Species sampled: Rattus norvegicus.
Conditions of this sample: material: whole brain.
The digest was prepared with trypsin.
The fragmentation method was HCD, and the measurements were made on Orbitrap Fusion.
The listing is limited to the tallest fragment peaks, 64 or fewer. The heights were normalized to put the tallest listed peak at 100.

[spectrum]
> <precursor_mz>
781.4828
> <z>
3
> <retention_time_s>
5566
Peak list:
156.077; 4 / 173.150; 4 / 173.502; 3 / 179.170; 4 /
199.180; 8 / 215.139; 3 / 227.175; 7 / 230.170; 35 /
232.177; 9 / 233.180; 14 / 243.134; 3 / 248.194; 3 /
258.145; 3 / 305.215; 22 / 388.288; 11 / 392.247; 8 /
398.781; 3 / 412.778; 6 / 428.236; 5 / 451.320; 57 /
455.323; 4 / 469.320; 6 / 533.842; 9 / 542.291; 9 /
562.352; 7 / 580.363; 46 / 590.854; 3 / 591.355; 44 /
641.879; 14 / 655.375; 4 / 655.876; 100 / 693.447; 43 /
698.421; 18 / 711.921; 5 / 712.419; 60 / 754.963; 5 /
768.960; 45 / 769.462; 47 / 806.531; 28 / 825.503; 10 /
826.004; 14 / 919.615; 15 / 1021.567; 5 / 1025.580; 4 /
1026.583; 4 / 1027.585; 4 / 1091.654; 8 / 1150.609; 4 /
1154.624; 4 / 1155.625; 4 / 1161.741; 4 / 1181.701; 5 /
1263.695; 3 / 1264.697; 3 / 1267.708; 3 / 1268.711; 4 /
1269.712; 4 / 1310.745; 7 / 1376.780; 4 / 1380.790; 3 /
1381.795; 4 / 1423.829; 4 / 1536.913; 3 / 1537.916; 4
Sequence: [TMTpro]-SK[TMTpro]LEDEILLLEK[TMTpro]
Reliability: firm
Theoretical neutral mass: 2341.4290 Da | Share of listed intensity explained: 73% | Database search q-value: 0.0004 | Species: Rattus norvegicus | Observed mass: 2341.427 Da | Stretches of unproven order: none
Marked peaks: [(655.876, "b6++"), (712.419, "b7++"), (451.320, "y1"), (769.462, "b8++ M+1"), (580.363, "y2"), (768.960, "b8++"), (591.355, "b5++"), (693.447, "y3"), (806.531, "y4"), (305.215, "tag ion"), (919.615, "y5"), (826.004, "b9++ M+1"), (825.503, "b9++"), (533.842, "b4++"), (199.180, "internal IL-CO"), (392.247, "b1"), (227.175, "internal IL"), (562.352, "y2-H2O"), (1310.745, "b6"), (469.320, "b3++"), (412.778, "b2++"), (1181.701, "b5"), (1161.741, "y7"), (1423.829, "b7"), (1537.916, "b8 M+1"), (1536.913, "b8"), (243.134, "internal LE"), (215.139, "internal LE-CO")]